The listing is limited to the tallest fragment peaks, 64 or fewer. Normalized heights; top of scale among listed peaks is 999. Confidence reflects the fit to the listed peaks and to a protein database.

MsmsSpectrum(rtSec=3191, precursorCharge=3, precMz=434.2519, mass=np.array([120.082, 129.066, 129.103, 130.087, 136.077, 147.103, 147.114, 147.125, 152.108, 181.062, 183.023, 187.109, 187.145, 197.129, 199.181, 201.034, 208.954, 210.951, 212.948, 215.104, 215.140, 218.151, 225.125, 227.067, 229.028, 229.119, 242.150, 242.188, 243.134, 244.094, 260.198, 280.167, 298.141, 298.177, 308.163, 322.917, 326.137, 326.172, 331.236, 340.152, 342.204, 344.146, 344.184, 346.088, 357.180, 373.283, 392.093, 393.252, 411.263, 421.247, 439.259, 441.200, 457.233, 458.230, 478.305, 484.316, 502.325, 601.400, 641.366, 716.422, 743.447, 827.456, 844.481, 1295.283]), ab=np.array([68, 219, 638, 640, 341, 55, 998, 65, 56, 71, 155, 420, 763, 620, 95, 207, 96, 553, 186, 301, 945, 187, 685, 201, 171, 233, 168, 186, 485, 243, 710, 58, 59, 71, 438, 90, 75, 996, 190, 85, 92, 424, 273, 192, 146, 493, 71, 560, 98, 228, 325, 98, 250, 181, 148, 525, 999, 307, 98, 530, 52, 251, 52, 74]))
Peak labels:
mz,ion
147.114,y1
260.198,y2
373.283,y3
187.145,y3^2+
502.325,y4
601.400,y5
716.422,y6
844.481,y7
243.134,b2
344.184,b3
129.103,y1-H2O
130.087,y1-NH3
242.188,y2-H2O
484.316,y4-H2O
827.456,y7-NH3
225.125,b2-H2O
326.172,b3-H2O
439.259,b4-H2O
215.140,a2
187.109,internal DV-CO
215.104,internal DV
229.119,internal VE
242.150,internal LQ
244.094,internal QD
326.137,internal DVE-H2O
342.204,internal VEL
344.146,internal DVE
357.180,internal LQD
457.233,internal DVEL
458.230,internal TLQD
Putative peptide: ELTLQDVELLK (very high)
Mods: none
Molecular formula: C58H101N13O20
Calculated mass: 1299.7286 Da
Error: +4.1 ppm
Explained intensity: 69%
Bonds covered: 9 of 10
Protein match: E3 ubiquitin-protein ligase TRIM32 (TRIM32, Q13049)
Observed mass: 1299.734 Da
Order not shown by the fragments: E1-L2

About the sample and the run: Sample origin: Homo sapiens. The proteins were cleaved with trypsin. Fragment ions were generated by HCD.